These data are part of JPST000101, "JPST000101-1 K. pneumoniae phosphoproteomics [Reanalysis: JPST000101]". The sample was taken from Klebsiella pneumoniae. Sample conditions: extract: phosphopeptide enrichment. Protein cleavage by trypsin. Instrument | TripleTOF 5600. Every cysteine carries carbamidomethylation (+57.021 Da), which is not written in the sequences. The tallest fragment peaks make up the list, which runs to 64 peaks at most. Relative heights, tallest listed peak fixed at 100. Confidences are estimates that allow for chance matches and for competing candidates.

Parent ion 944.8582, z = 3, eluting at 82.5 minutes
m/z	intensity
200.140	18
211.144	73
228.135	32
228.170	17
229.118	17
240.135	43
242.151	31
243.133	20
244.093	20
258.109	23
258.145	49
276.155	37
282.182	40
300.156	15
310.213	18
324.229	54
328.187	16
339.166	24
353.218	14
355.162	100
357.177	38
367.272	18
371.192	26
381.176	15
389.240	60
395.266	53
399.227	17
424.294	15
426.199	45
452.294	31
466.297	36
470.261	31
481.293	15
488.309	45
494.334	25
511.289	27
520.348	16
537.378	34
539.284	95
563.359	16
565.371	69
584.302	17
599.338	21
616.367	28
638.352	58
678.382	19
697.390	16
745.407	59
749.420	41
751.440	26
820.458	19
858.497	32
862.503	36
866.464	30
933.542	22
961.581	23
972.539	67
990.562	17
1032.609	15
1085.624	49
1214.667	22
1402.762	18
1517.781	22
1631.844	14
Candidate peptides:
1) AVAPLLPAADALVLDSTELNIEQVIEK | 99%
Mods: none
Monoisotopic mass: 2831.5532 Da
Error: -0.1 ppm
Explained intensity: 63%
Bond coverage: 13 of 26
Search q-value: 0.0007
Protein: Cytidylate kinase (cmk, A0A331Y8A5)
Taxon: Klebsiella pneumoniae
Order not fixed by the main ion series: A1-A3, P4-L6, P7-A11, L12-L14, D15-T17, E26-K27
Peak assignments:
y2 276.155
y3 389.240
y4 488.309
y5 616.367
y6 745.407
y7 858.497
y8 972.539
y9 1085.624
y10 1214.667
y13 1517.781
b3 242.151
b6 565.371
b11 990.562
y2-H2O 258.145
y5-NH3 599.338
a6 537.378
int. PAA 240.135
int. AAD 258.109
int. APL 282.182
int. DAL 300.156
int. PLL 324.229
int. VLD 328.187
int. ELN-H2O 339.166
int. LPAA 353.218
int. PAAD 355.162
int. ELN 357.177
int. IEQ 371.192
int. APLL 395.266
int. DALV 399.227
int. PAADA 426.199
int. ELNI 470.261
int. PAADAL 539.284
int. PLLPAA 563.359